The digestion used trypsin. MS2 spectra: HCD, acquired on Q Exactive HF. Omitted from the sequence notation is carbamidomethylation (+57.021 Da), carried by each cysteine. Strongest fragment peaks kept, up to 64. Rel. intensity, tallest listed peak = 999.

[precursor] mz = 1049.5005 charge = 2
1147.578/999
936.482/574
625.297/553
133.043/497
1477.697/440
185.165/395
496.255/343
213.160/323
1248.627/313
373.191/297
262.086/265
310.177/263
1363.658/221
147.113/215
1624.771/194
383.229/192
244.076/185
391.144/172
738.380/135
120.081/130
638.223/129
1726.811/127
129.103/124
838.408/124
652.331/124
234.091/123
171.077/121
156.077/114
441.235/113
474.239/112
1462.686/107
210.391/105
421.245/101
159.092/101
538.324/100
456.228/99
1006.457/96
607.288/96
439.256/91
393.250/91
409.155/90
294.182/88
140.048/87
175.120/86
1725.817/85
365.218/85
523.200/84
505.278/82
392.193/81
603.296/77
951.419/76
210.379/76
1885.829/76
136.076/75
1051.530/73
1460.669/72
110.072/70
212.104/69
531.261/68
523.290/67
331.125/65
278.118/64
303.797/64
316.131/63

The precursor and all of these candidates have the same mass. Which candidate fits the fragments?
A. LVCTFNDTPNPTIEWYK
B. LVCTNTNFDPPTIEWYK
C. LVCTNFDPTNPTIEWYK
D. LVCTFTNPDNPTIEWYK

A

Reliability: 0.99
Peak identities: 120.08 [imm. F], 129.10 [y_1-H2O], 133.04 [imm. C(cam)], 136.08 [imm. Y], 147.11 [y_1], 159.09 [imm. W], 185.17 [a_2], 212.10 [int(PN)], 213.16 [b_2], 234.09 [int(CT-CO)], 244.08 [int(CT-H2O)], 262.09 [int(CT)], 310.18 [y_2], 316.13 [int(EW)], 331.13 [int(NDT)], 373.19 [b_3], 391.14 [int(CTF-H2O)], 409.16 [int(CTF)], 441.24 [int(PTIE)], 456.23 [b_4-H2O], 474.24 [b_4], 496.26 [y_3], 523.20 [int(CTFN)], 523.29 [int(PNPTI)], 603.30 [b_5-H2O], 607.29 [y_4-H2O], 625.30 [y_4], 652.33 [int(PNPTIE)], 738.38 [y_5], 936.48 [y_7], 951.42 [b_8], 1147.58 [y_9], 1248.63 [y_10], 1363.66 [y_11], 1460.67 [y_12-NH3], 1477.70 [y_12], 1624.77 [y_13], 1725.82 [y_14], 1726.81 [y_14 isotope], 1885.83 [y_15]